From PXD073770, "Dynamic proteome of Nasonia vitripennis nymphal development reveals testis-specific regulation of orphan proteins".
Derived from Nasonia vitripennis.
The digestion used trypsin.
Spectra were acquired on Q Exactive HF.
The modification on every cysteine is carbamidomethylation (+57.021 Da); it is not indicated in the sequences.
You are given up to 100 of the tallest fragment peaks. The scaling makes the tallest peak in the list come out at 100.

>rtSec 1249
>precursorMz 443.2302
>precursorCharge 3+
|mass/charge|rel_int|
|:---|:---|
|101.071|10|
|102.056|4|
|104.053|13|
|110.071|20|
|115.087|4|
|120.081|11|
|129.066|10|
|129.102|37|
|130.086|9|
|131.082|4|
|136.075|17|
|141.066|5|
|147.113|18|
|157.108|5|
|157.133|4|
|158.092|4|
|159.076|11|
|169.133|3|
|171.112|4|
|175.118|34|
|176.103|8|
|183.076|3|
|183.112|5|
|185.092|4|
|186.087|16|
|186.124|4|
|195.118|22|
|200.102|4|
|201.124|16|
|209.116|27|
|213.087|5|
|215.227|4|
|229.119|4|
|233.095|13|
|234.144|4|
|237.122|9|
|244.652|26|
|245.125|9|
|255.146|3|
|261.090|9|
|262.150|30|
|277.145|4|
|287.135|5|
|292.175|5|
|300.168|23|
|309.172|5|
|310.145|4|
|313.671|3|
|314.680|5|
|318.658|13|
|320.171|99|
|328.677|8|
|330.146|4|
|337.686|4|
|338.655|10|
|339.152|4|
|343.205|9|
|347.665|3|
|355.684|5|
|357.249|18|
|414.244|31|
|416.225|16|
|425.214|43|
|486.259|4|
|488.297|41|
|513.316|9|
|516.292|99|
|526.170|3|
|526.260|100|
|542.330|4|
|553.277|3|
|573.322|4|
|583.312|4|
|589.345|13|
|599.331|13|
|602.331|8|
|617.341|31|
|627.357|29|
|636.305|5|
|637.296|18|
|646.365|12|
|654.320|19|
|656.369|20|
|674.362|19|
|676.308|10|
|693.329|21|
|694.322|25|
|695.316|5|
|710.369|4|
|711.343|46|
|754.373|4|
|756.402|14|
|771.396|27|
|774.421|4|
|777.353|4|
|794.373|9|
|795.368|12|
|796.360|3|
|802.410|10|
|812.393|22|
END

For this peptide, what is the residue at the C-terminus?
Arginine, i.e. R.

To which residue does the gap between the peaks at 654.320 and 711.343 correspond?
A difference of 57.023 is observed; it matches glycine (G), residue mass 57.021.

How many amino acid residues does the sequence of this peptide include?
11 residues.

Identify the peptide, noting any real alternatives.
RYPVTGQTYSR
Confidence: 99%

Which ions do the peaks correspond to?
imm Q (101.071) | internal TG-CO (131.082) | imm Y (136.075) | internal TG-H2O (141.066) | y1-H2O (157.108) | y1-NH3 (158.092) | internal TG (159.076) | y1 (175.118) | internal VT-H2O (183.112) | internal GQ (186.087) | internal VT (201.124) | b3^2+ (209.116) | y2-NH3 (245.125) | y2 (262.150) | internal TGQ (287.135) | a2 (292.175) | b5-H2O^2+ (300.168) | b5^2+ (309.172) | y5-H2O^2+ (318.658) | b2 (320.171) | b6-H2O^2+ (328.677) | b6^2+ (337.686) | y6-NH3^2+ (347.665) | y3 (425.214) | a4 (488.297) | b4 (516.292) | y4 (526.260) | a5 (589.345) | b5-H2O (599.331) | b5 (617.341) | y5-H2O (636.305) | y5-NH3 (637.296) | a6 (646.365) | y5 (654.320) | b6 (674.362) | y6-H2O (693.329) | y6-NH3 (694.322) | y6 (711.343) | y7-H2O (794.373) | y7-NH3 (795.368) | y7 (812.393)

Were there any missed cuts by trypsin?
1; cleavage was missed after R1.

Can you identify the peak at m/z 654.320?
The signal at m/z 654.320 corresponds to y5, namely the last 5 residues (QTYSR), charge 1+.

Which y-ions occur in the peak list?
y1, y2, y3, y4, y5, y6 and y7.